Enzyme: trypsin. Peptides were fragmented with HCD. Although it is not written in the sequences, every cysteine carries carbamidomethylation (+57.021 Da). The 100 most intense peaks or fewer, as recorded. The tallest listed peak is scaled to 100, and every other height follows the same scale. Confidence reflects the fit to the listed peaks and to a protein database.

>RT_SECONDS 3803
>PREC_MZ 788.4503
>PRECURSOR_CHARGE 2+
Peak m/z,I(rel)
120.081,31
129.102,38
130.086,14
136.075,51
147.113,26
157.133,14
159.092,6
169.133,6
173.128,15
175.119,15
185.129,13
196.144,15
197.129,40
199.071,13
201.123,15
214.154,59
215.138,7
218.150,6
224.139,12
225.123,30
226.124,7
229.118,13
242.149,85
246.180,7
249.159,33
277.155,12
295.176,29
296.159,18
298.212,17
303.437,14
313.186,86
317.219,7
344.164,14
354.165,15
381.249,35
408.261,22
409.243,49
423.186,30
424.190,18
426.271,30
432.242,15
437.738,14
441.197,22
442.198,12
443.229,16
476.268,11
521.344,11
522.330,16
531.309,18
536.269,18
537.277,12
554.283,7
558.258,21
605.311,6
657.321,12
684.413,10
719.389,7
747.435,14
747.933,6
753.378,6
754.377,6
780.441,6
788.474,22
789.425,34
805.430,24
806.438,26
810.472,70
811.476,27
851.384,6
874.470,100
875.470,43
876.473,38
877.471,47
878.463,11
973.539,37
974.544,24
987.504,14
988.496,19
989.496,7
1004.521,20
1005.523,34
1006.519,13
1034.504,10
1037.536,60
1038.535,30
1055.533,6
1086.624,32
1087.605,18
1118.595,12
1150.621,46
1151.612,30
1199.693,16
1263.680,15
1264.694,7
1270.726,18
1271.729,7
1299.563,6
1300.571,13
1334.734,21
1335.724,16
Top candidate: QLAILYPM[+15.9949]VVDVAK (high, 90%)
Modifications: oxidation on M8
Formula: C73H122N16O20S
Theoretical neutral mass: 1574.8742 Da
Share of listed intensity explained: 60%
Backbone bonds with an ion: 10 of 13
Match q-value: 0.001
Precursor neutral mass: 1574.886 Da
Residues the ladder does not order: Q1-L2, P7-V9
Peak identities:
mz,ion
129.102,y1-H2O
130.086,y1-NH3
136.075,Y immonium
147.113,y1
157.133,LA-CO internal
185.129,LA internal
201.123,y2-NH3
214.154,a2
218.150,y2
224.139,b2-H2O
225.123,b2-NH3
226.124,b2-NH3 M+1
242.149,b2
249.159,LY-CO internal
277.155,LY internal
295.176,b3-H2O
296.159,b3-NH3
298.212,LAI internal
313.186,b3
317.219,y3
344.164,PM[+15.9949]V internal
408.261,b4-H2O
409.243,b4-NH3
426.271,b4
432.242,y4
437.738,y8 2+
443.229,PM[+15.9949]VV internal
521.344,b5-H2O
522.330,b5-NH3
531.309,y5
558.258,PM[+15.9949]VVD internal
684.413,b6-H2O
810.472,y8-CH4SO
811.476,y8-CH4SO M+1
874.470,y8
875.470,y8 M+1
876.473,y8 M+2
973.539,y9-CH4SO
974.544,y9-CH4SO M+1
1037.536,y9
1038.535,y9 M+1
1086.624,y10-CH4SO
1150.621,y10
1334.734,y12